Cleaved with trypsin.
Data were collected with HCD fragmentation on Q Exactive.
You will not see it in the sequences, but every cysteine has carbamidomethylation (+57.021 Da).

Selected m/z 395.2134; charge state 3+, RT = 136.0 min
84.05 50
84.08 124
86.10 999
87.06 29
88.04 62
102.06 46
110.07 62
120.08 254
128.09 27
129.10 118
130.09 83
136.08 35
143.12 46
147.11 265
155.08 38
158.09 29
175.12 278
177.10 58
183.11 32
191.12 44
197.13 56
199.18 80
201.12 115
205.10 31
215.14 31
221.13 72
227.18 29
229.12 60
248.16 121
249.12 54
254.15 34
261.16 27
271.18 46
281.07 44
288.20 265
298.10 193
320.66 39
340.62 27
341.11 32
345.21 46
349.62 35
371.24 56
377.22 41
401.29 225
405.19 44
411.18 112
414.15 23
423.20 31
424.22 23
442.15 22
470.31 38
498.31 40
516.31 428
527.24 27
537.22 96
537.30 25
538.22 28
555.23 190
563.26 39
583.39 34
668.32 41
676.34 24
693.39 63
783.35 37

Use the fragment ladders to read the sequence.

Precursor neutral mass is 1182.618 Da (m/z 395.2134, charge state 3+).

Starting from water plus a proton (19.018), the y series reads from the C-terminus:
y1 175.12: +156.10 = R
y2 288.20: +113.08 = L/I
y3 401.29: +113.09 = L/I
y4 516.31: +115.02 = D
Remaining mass between the last y ion and MH+: 667.32 = a stretch of undetermined residues

b series, N-terminal residue first, counted from a proton (1.007):
b2 298.10: +297.09 = a mass that would fit C(+57.02) + H
b3 411.18: +113.08 = L/I
b5 555.23: +144.05 = a mass that would fit G + S
b6 668.32: +113.09 = L/I
b7 783.35: +115.03 = D
The last b ion falls 382.27 short of MH+ minus water, which corresponds to a stretch of undetermined residues

Sequence with mass gaps: [297.09]L[144.05]LDLLR. Leu and Ile weigh the same, so both are written L.

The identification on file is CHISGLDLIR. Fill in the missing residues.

297.09 Da is C(cam)H, whose residues add up to 297.090.
144.05 Da is SG, whose residues add up to 144.053.
Peptide mass: 1182.618 Da (calculated).

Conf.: 99%
Ions assigned:
86.10 → imm(L/I)
88.04 → imm(D)
110.07 → imm(H)
158.09 → y1-NH3
175.12 → y1
183.11 → IS-H2O internal
199.18 → LI-CO internal
201.12 → IS internal
227.18 → LI internal
229.12 → LD internal
271.18 → y2-NH3
288.20 → y2
298.10 → b2
401.29 → y3
411.18 → b3
498.31 → y4-H2O
516.31 → y4
527.24 → a5
537.22 → b5-H2O
555.23 → b5
668.32 → b6
783.35 → b7